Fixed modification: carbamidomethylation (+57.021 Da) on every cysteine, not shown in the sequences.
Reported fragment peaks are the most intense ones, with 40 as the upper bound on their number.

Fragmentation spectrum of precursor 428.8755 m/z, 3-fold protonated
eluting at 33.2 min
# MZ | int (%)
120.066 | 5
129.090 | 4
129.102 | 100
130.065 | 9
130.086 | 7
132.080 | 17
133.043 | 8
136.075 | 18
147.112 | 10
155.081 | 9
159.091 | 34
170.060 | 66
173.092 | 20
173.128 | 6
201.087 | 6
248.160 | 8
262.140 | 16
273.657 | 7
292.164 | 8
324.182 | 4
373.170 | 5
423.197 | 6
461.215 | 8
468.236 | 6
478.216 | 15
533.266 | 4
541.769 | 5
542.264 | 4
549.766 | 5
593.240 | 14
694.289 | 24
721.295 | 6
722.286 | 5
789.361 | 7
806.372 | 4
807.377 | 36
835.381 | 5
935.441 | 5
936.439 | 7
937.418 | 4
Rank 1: WYKITDSEDK - high
Calculated mass: 1283.6034 Da
Explained intensity: 58%
Backbone bonds with an ion: 8 of 9
Source protein: Basigin (BSG, P35613)
Location: 255-264
Species: Homo sapiens
Order taken from the database: S7-E8
Fragment annotation: y1 = 147.112, y2 = 262.140, y4 = 478.216, y5 = 593.240, y6 = 694.289, y7 = 807.377, y8^2 = 468.236, y9^2 = 549.766, y1-18 = 129.102, y1-17 = 130.086, y3-18 = 373.170, y7-18 = 789.361, b3-17 = 461.215, precursor-17^3 = 423.197, Y immonium = 136.075, W immonium = 159.091

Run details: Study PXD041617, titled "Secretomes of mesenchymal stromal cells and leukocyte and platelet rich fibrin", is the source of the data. Taxonomy: Homo sapiens. Conditions of this sample: material: L-PRF conditioned medium; extract: conditioned medium, 3 kDa ultrafiltration. Enzymatic digestion was performed using trypsin. Data were collected with HCD fragmentation on LTQ Orbitrap Elite.